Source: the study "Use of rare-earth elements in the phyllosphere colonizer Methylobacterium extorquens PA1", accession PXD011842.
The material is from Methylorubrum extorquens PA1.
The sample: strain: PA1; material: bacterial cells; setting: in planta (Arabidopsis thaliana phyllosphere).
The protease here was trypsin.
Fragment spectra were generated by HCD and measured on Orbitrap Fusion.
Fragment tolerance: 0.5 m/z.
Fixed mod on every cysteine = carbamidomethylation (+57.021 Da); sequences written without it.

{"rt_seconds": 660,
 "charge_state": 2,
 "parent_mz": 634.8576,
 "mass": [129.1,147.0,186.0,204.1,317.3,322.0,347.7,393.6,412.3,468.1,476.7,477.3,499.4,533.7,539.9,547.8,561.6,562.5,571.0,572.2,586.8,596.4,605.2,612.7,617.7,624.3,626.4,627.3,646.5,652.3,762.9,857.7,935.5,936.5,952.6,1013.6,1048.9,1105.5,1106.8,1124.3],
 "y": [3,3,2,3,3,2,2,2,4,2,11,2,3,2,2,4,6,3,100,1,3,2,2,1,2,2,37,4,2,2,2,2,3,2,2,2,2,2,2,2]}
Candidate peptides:
1. VRRPNAEELGK (0.99)
Mods: none; Chemical formula: C53H93N19O17; Calculated mass: 1267.6997 Da; Mass error: +0.8 ppm; Explained intensity: 16%; Backbone bonds with an ion: 5 of 10; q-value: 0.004; Precursor neutral mass: 1267.701 Da
Fragment ions: 147.0 [y1] | 204.1 [y2] | 317.3 [y3] | 646.5 [y6] | 857.7 [y8] | 412.3 [b3] | 952.6 [b8] | 476.7 [b8++] | 129.1 [y1-H2O] | 935.5 [b8-NH3] | 936.5 [b8-NH3 isotope]